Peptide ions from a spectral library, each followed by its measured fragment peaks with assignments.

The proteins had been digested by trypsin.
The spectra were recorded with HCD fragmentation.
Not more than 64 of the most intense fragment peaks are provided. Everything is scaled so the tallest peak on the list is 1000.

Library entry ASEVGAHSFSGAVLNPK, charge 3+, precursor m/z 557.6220
141.07 = 175 [b2-18]
147.11 = 133 [y1]
159.08 = 311 [b2]
183.11 = 121
189.09 = 147 [SE-28 internal]
199.07 = 144 [SE-18 internal]
201.12 = 97
207.11 = 93
217.08 = 196 [SE internal]
225.10 = 72 [HS internal]
226.15 = 160 [y2-18]
228.13 = 84 [LN internal]
244.17 = 1000 [y2]
248.11 = 97
266.12 = 152 [GAH internal]
270.11 = 439 [b3-18]
288.12 = 185 [b3]
313.19 = 65
315.17 = 38 [SGAV internal]
337.20 = 85
341.18 = 219 [y3-17]
353.16 = 110 [GAHS internal]
358.21 = 329 [y3]
365.19 = 82 [VGAH internal]
452.23 = 74
454.27 = 68 [y4-17]
471.29 = 280 [y4]
472.23 = 40
482.22 = 66
559.30 = 164
563.26 = 97
569.81 = 110 [y11-18(2+)]
570.37 = 189 [y5]
578.81 = 259 [y11(2+)]
581.27 = 87
587.26 = 38
599.29 = 38
625.83 = 41
633.83 = 126 [y13-18(2+)]
641.40 = 107 [y6]
642.84 = 287 [y13(2+)]
668.30 = 69
683.36 = 123 [y14-18(2+)]
686.33 = 63
692.38 = 261 [y14(2+)]
698.42 = 177 [y7]
715.32 = 40
720.82 = 315
747.89 = 149 [y15-18(2+)]
756.89 = 164 [y15(2+)]
785.45 = 289 [y8]
791.40 = 40 [y16-18(2+)]
797.37 = 78
800.40 = 157 [y16(2+)]
814.38 = 149
913.45 = 170
932.52 = 235 [y9]
943.42 = 95
1019.55 = 423 [y10]
1030.46 = 67 [b11]
1031.44 = 47
1042.51 = 101
1140.58 = 89
1156.61 = 68 [y11]
Est. probability: 99%

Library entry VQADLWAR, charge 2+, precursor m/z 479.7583
141.10 = 16
143.12 = 99
143.13 = 10
147.11 = 73
154.10 = 11
155.08 = 23
157.13 = 11
158.09 = 13 [y1-17]
159.08 = 13
159.09 = 122 [Imm-W]
169.10 = 15
170.06 = 10
171.11 = 26
175.12 = 151 [y1]
183.11 = 16
185.09 = 11
186.12 = 13
187.11 = 48
187.14 = 16
194.08 = 83
200.10 = 10 [QA internal]
200.14 = 26 [a2]
201.12 = 11
204.13 = 27
211.11 = 143 [b2-17]
215.14 = 10
223.11 = 11
228.13 = 213 [b2]
246.16 = 113 [y2]
249.33 = 10
253.12 = 71
258.12 = 16 [WA internal]
260.20 = 20
283.00 = 12
294.15 = 12
299.06 = 12
299.17 = 16 [b3]
302.21 = 10
358.77 = 12
383.19 = 17
415.21 = 30 [y3-17]
421.22 = 195 [y7-18(2+)]
432.23 = 199 [y3]
462.24 = 18
486.23 = 15 [ADLW internal]
500.55 = 15
529.08 = 13
545.32 = 439 [y4]
550.29 = 16
551.28 = 29
597.27 = 17
660.34 = 229 [y5]
660.43 = 14
673.32 = 17
695.19 = 16
731.25 = 23
731.27 = 13
731.38 = 1000 [y6]
731.52 = 16
732.51 = 21
771.44 = 16
842.42 = 199 [y7-17]
859.44 = 136 [y7]
938.50 = 16
Est. probability: 99%